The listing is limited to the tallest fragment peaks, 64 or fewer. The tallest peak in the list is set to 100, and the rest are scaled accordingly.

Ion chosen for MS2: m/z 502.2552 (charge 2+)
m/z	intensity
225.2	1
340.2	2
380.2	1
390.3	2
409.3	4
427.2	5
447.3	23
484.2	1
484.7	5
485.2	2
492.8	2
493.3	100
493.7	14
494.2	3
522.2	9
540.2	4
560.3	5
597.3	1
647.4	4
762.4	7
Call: QLDSLGNEK (confidence 99%)
Modified residues: none; Elemental formula: C41H70N12O17; Monoisotopic mass: 1002.4982 Da; Error: -2.3 ppm; Cleavages seen: 5 of 8; Observed mass: 1002.496 Da
Assigned peaks: y3 = 390.3, y4 = 447.3, y5 = 560.3, y6 = 647.4, y7 = 762.4, b2-NH3 = 225.2, b3-NH3 = 340.2, b4-NH3 = 427.2, b5-NH3 = 540.2, b6-NH3 = 597.3, precursor-H2O^2 = 493.3

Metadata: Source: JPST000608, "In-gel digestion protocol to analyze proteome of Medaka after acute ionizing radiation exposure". The protease used was trypsin. Expect fragment mass errors of up to 0.5 m/z.